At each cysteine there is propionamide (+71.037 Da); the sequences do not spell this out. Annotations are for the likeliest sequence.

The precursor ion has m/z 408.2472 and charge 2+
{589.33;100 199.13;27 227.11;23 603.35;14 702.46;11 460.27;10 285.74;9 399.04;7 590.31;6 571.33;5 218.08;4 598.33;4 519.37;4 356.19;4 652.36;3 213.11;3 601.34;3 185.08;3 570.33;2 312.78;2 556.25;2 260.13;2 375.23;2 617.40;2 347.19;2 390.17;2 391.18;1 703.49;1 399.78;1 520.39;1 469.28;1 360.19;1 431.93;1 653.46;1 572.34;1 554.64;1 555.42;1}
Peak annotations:
199.13	a2
218.08	y2
227.11	b2
347.19	y3
356.19	b3
460.27	y4
469.28	b4
570.33	a5
571.33	y5-H2O
589.33	y5
590.31	y5 13C
598.33	b5
652.36	b6-NH3
653.46	b6-NH3 13C
702.46	y6
703.49	y6 13C
Sequence: LLEIEAK
How sure: 0.99
Modified residues: none | Formula: C37H66N8O12 | Monoisotopic mass: 814.4800 Da | Error: -0.2 ppm | Intensity explained: 76% | Bond coverage: 5 of 6 | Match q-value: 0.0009 | Order taken from the database: A6-K7

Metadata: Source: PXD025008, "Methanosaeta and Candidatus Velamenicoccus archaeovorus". Proteins were cut into peptides with trypsin. Mass spectrometer: LTQ Orbitrap Velos. Fragmentation method: CID. Fragment masses are of low resolution, good to about 0.5 m/z.